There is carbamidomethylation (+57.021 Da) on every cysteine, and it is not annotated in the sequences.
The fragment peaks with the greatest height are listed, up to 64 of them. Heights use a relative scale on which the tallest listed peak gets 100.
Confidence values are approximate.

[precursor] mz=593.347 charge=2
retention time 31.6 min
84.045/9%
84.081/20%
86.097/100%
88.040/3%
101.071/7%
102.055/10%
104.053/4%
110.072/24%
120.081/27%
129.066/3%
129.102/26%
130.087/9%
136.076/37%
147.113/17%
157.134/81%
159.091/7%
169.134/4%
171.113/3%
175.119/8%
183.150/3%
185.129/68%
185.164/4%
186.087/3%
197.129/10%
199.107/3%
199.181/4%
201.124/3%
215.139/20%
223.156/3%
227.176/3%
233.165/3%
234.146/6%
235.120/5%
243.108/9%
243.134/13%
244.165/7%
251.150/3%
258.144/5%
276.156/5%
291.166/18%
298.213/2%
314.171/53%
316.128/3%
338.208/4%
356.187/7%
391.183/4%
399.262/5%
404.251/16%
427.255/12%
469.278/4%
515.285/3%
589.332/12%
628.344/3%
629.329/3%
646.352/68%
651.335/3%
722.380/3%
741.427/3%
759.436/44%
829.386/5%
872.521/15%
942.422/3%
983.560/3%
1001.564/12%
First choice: AIEILGGQLGSK
Probability correct: 0.99
PTMs: none | Formula: C52H92N14O17 | Theoretical neutral mass: 1184.6765 Da | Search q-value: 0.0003 | Stretches of unproven order: A1-I2, G7-Q8
Ion assignments: imm E-H2O = 84.045, imm K-NH3 = 84.081, imm L/I = 86.097, imm Q = 101.071, imm E = 102.055, y1-H2O = 129.102, y1-NH3 = 130.087, y1 = 147.113, a2 = 157.134, LG internal = 171.113, b2 = 185.129, GQ internal = 186.087, IL-CO internal = 199.181, IE-CO internal = 215.139, IL internal = 227.176, y2 = 234.146, GGQ internal = 243.108, IE internal = 243.134, LGS internal = 258.144, y3 = 291.166, b3 = 314.171, a4 = 399.262, y4 = 404.251, b4 = 427.255, y5-NH3 = 515.285, y6 = 589.332, y7-H2O = 628.344, y7-NH3 = 629.329, y7 = 646.352, y8-H2O = 741.427, y8 = 759.436, y9 = 872.521, y10-H2O = 983.560, y10 = 1001.564

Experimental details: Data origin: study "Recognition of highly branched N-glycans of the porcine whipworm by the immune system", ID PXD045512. Taxonomy: Trichuris suis. The study characterises N-glycans of the porcine whipworm Trichuris suis and tests their recognition by lectins, C-reactive protein and infected pig sera using a natural glycan microarray. The deposited LC-MS/MS run is a proteomic identification of a selected SDS-PAGE gel band from worm material. The protein sample was treated with trypsin for digestion. The spectra were recorded on Q Exactive.